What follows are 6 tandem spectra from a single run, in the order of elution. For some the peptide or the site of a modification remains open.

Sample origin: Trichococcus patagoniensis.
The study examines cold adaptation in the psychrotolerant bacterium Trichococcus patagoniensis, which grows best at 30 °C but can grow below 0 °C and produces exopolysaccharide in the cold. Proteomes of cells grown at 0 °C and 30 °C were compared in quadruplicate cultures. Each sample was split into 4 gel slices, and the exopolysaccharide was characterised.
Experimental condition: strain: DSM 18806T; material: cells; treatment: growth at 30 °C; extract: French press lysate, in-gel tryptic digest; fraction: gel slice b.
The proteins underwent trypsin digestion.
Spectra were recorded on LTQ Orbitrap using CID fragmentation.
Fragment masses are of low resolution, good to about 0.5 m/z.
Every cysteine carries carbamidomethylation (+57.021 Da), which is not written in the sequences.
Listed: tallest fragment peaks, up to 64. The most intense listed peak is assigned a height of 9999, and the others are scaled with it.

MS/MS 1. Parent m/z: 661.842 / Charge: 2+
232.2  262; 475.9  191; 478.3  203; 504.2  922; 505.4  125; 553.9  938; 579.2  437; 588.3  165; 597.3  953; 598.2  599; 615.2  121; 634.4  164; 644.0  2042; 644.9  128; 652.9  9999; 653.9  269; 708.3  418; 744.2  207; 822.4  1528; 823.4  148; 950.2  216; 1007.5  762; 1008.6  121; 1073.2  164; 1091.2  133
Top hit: ESVGKNETFVGR
Match probability: 99%
Elemental formula: C56H91N17O20
Taxon: Trichococcus patagoniensis
Observed mass: 1321.669 Da
Order not fixed by the main ion series: E1-S2, F9-V10, G11-R12
Annotation:
| m/z | ion |
|---|---|
| 652.9 | precursor-H2O²⁺ |
| 822.4 | y7 |
| 597.3 | b6-H2O or y11²⁺ |
| 553.9 | y10²⁺ |
| 504.2 | y9²⁺ |
| 1007.5 | y9 |
| 579.2 | y5 |
| 708.3 | y6 |
| 232.2 | y2 |
| 950.2 | y8 |
| 744.2 | b7 |
| 478.3 | y4 |
| 823.4 | y7+i |
| 615.2 | b6 |
| 1008.6 | y9+i |

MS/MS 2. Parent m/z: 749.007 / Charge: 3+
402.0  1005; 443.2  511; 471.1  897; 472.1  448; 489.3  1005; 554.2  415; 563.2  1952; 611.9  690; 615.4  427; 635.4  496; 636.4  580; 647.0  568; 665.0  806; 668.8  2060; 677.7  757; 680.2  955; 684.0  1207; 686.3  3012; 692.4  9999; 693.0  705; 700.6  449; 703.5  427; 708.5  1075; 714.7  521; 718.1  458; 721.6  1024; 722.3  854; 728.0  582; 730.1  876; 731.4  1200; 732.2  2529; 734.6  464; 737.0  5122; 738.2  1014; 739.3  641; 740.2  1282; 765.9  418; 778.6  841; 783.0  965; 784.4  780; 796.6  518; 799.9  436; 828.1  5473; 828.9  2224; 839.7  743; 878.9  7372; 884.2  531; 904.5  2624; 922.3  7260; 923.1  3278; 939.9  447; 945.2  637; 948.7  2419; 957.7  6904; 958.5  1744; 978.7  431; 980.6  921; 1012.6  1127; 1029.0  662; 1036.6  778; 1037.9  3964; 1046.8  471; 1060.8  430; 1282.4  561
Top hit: GLCASTGM[Oxidation]DAM[Oxidation]THAIEGYVTK
Match probability: 90%
Elemental formula: C92H149N25O34S3
Taxon: Trichococcus patagoniensis
Observed mass: 2243.999 Da
Order not fixed by the main ion series: M8-D9, M11-K21
Annotation:
| m/z | ion |
|---|---|
| 692.4 | y19³⁺ |
| 878.9 | y16²⁺ |
| 922.3 | y17²⁺ |
| 957.7 | y18²⁺ |
| 828.1 | y15²⁺ |
| 1037.9 | y19²⁺ |
| 668.8 | y12²⁺ |
| 402.0 | b4 |
| 489.3 | b5 |
| 980.6 | b10 |
| 471.1 | b5-H2O |
| 730.1 | y20³⁺ |
| 799.9 | y14²⁺ |

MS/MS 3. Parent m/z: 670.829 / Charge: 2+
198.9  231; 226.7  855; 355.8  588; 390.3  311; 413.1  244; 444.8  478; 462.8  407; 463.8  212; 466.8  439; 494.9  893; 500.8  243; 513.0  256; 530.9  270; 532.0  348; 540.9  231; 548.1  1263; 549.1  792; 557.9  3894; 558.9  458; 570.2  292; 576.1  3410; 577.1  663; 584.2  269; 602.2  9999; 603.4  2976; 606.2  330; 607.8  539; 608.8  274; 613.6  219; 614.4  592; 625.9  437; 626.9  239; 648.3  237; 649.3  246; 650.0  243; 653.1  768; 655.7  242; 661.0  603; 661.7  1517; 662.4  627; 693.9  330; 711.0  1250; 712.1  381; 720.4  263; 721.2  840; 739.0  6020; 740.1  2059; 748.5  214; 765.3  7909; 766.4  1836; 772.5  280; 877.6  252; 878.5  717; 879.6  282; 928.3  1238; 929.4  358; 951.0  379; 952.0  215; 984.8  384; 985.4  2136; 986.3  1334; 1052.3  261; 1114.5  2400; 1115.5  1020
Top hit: LLEGYYPDTNR
Match probability: 99%
Elemental formula: C60H89N15O20
Taxon: Trichococcus patagoniensis
Observed mass: 1339.643 Da
Order not fixed by the main ion series: P7-T9, N10-R11
Annotation:
| m/z | ion |
|---|---|
| 602.2 | y5 |
| 765.3 | y6 |
| 739.0 | b6 |
| 557.9 | y9²⁺ |
| 576.1 | b5 |
| 603.4 | y5+i |
| 1114.5 | y9 |
| 985.4 | y8 |
| 740.1 | b6+i |
| 766.4 | y6+i |
| 661.7 | precursor-H2O²⁺ |
| 986.3 | y8+i |
| 548.1 | a5 |
| 928.3 | y7 |
| 1115.5 | y9+i |
| 721.2 | b6-H2O |
| 577.1 | b5+i |
| 929.4 | y7+i |
| 584.2 | y5-H2O |
| 1052.3 | b9 |
| 413.1 | b4 |

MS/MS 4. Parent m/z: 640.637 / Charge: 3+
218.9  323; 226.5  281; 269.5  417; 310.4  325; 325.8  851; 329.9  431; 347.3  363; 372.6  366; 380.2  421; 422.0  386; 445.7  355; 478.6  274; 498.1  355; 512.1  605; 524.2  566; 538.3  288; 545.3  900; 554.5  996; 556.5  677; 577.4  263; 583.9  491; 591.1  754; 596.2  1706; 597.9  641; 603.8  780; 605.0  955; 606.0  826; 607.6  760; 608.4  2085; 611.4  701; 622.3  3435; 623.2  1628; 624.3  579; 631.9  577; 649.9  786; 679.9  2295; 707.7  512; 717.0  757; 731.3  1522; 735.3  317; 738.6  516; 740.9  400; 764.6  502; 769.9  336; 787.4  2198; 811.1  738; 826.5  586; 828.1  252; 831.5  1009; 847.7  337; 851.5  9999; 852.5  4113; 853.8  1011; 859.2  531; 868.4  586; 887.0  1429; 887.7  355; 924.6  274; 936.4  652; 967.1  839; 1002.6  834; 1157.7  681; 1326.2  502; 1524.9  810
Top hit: FAGAVDTFSVEAMM[Oxidation]KDGK
Match probability: 50%
Not ruled out: FAGAVDTFSVEAM[Oxidation]MKDGK [40%]
Same sequence; the site is what is uncertain.
Taxon: Trichococcus patagoniensis
Observed mass: 1918.889 Da
Annotation (best match):
| m/z | ion |
|---|---|
| 851.5 | y16²⁺ |
| 787.4 | y14²⁺ |
| 887.0 | y17²⁺ |
| 556.5 | y10²⁺ |
| 347.3 | b4 |

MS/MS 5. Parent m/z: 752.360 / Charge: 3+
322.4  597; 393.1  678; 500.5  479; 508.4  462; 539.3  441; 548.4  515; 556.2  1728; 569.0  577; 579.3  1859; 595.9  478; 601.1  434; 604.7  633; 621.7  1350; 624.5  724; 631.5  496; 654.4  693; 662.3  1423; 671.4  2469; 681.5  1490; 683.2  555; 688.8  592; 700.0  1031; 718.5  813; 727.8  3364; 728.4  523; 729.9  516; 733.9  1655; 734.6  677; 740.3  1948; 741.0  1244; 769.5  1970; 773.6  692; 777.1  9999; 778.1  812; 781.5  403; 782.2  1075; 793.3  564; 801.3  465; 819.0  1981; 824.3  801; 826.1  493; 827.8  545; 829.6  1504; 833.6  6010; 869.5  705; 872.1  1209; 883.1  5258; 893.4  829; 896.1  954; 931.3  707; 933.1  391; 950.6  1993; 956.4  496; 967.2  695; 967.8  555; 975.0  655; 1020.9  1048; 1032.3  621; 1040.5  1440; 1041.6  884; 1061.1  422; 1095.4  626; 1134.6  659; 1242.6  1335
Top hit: GPSMDIVTACASATNSIGEAFR
Match probability: 90%
Elemental formula: C93H151N27O34S2
Taxon: Trichococcus patagoniensis
Observed mass: 2254.058 Da
Order not fixed by the main ion series: G1-I6, A11-T14, N15-S16, G18-E19, F21-R22
Annotation:
| m/z | ion |
|---|---|
| 727.8 | y14²⁺ |
| 579.3 | y5 |
| 829.6 | b17-H2O²⁺ |
| 681.5 | b14²⁺ |
| 872.1 | b9 |
| 782.2 | b16²⁺ |
| 700.0 | b7 |
| 893.4 | y8 |
| 967.2 | b20²⁺ |
| 393.1 | y3 |
| 1032.3 | b10 |
| 827.8 | y16²⁺ |
| 801.3 | b8 |
| 601.1 | b6 |

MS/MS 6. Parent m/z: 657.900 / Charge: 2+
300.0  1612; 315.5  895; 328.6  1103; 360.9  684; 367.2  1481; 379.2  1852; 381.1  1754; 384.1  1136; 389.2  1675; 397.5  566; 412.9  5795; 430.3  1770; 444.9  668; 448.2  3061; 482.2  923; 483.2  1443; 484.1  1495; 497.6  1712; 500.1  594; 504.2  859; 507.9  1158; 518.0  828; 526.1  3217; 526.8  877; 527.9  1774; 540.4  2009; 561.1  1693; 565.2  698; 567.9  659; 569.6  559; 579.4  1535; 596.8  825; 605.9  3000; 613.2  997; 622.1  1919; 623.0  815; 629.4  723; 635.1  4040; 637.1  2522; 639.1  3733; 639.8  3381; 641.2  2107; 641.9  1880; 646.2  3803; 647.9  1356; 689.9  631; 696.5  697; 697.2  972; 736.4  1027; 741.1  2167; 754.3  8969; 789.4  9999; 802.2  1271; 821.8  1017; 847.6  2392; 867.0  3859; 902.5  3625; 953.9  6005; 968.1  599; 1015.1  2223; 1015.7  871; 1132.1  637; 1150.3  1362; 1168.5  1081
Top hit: LGELIDLISTIK
Match probability: 99%
Elemental formula: C60H107N13O19
Taxon: Trichococcus patagoniensis
Observed mass: 1313.785 Da
Order not fixed by the main ion series: L1-E3, T10-I11
Annotation:
| m/z | ion |
|---|---|
| 789.4 | y7 |
| 754.3 | b7 |
| 412.9 | b4 |
| 902.5 | y8 |
| 526.1 | b5 |
| 448.2 | y4 |
| 641.2 | b6 |
| 561.1 | y5 |
| 300.0 | b3 |
| 1168.5 | b11 |
| 736.4 | b7-H2O |
| 1015.7 | y9 |
| 360.9 | y3 |